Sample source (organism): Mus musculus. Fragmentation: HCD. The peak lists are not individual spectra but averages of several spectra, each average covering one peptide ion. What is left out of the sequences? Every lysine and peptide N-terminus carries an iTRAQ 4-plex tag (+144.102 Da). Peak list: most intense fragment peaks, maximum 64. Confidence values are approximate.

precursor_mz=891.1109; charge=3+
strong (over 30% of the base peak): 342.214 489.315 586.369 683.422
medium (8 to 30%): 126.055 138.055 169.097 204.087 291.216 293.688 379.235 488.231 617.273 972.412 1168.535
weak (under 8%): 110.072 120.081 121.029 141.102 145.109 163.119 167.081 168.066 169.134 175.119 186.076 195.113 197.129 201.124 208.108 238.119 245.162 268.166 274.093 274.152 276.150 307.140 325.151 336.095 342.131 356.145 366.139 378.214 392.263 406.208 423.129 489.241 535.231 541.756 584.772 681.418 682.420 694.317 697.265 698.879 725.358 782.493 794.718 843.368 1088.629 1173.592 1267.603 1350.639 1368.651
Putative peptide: MPDEPEEPVVTVSS[+79.9663]PAVPPPTK [70%]; MPDEPEEPVVTVS[+79.9663]SPAVPPPTK [25%]; MPDEPEEPVVT[+79.9663]VSSPAVPPPTK [5%]
Protein's organism: Mus musculus
Fragment matches for the leading candidate:
y1	291.216
y2	392.263
y3	489.315
y3^2	245.162
y4	586.369
y4^2	293.688
y5	683.422
y5^2	342.214
y6	782.493
b1	276.150
b3	488.231
b4	617.273
b6	843.368
b7	972.412
b9	1168.535
b10	1267.603
b11	1368.651
b11-H2O	1350.639
internal PA-CO	141.102
internal PA	169.097
internal PV-CO	169.134
internal PP	195.113
internal PV	197.129
internal VT	201.124
internal PAV	268.166
internal S[+79.9663]PA	336.095
internal PDE	342.131
internal EPE	356.145
internal SS[+79.9663]PA	423.129
internal PDEPEE	697.265
intact tag	145.109
b3 M+1	489.241